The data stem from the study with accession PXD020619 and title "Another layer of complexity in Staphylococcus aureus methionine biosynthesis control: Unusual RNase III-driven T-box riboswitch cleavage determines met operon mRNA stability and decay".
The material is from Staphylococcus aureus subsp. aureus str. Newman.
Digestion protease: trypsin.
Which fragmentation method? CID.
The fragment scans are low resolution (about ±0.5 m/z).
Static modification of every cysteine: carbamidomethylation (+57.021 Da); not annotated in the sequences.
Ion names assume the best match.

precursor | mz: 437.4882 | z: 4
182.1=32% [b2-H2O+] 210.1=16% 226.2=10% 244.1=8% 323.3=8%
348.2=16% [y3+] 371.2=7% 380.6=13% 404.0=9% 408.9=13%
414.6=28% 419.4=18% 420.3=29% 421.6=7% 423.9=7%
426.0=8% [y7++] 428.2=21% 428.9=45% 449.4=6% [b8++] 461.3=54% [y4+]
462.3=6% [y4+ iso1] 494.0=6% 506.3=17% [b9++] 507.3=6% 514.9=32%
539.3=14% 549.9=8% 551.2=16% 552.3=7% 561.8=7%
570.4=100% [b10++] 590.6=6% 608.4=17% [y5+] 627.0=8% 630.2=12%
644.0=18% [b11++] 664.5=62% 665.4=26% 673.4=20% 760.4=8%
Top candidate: KALGNHIYNQFINSK
How sure: almost certain, 99%
Formula: C79H123N23O22; Precursor error: +1.4 ppm; Share of listed intensity explained: 36%; Bonds covered: 5 of 14